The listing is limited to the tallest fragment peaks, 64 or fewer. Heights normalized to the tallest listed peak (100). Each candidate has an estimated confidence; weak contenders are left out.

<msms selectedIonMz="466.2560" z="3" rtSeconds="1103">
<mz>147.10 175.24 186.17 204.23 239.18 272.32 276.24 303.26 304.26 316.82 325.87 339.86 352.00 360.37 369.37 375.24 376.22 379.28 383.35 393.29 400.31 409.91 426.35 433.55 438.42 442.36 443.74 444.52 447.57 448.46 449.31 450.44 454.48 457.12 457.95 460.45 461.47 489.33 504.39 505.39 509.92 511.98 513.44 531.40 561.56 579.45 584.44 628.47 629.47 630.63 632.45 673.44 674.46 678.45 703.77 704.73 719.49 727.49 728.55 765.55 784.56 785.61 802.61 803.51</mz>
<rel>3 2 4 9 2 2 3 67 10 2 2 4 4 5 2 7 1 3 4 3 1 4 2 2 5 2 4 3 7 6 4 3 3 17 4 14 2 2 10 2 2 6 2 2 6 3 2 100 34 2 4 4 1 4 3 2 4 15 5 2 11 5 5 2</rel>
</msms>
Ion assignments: 460.45 [precursor-18^3+] | 504.39 [y4] | 375.24 [y3] | 511.98 [b9^2+] | 360.37 [y6^2+] | 383.35 [b7^2+] | 678.45 [b6] | 632.45 [y5] | 719.49 [y6] | 339.86 [b6^2+] | 409.91 [y7^2+] | 276.24 [y2] | 579.45 [b5] | 379.28 [b3] | 765.55 [b7] | 505.39 [y4 M+1] | 376.22 [y3 M+1]
Shortlist:
  KHIAEVSQEVTR (very high)
Calculated monoisotopic mass: 1395.7470 Da
Explained intensity: 17%
Backbone bonds with an ion: 7 of 11
Protein match: Syntaxin-binding protein 1 (Stxbp1, O08599)
Location: 294-305
Precursor neutral mass: 1395.746 Da
Termini: one end was not made by the enzyme

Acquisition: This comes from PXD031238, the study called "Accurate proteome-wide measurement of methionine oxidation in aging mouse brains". The biological material was derived from Mus musculus. Experimental condition: strain: C57BL/6; material: brain cortex. Protease: trypsin. The fragmentation method was CID, and the measurements were made on Orbitrap Fusion Lumos. The fragment scans are low resolution (about ±0.5 m/z).